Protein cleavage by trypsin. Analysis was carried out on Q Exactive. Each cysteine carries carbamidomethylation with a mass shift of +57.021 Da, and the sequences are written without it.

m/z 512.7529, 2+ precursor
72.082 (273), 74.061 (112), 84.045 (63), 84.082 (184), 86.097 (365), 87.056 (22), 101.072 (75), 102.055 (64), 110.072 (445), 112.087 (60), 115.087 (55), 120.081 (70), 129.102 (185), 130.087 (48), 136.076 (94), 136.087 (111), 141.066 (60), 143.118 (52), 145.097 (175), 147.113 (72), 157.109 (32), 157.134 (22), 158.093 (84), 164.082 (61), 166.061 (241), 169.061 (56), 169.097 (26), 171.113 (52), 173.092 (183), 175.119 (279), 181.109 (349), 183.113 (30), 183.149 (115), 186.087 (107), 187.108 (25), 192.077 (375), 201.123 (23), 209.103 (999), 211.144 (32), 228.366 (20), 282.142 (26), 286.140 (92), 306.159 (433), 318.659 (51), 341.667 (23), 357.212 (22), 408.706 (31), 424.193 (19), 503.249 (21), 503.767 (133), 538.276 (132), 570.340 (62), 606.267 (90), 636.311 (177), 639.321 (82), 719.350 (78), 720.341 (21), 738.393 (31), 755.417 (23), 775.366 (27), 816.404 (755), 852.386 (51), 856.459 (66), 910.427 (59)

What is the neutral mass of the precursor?
M = (m/z − 1.00728) × 2 = 1023.491 Da.

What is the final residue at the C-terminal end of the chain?
Arginine [R].

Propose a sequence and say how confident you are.
AHPLGENMR, 99%

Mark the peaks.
{"84.045": "immonium E-H2O", "86.097": "immonium L/I", "87.056": "immonium N", "102.055": "immonium E", "110.072": "immonium H", "112.087": "immonium R-NH3", "143.118": "internal LG-CO", "157.109": "y1-H2O", "158.093": "y1-NH3", "171.113": "internal LG", "175.119": "y1", "181.109": "a2", "183.149": "internal PL-CO", "209.103": "b2", "211.144": "internal PL", "306.159": "b3", "408.706": "y7++", "606.267": "y5", "719.350": "b7", "816.404": "y7"}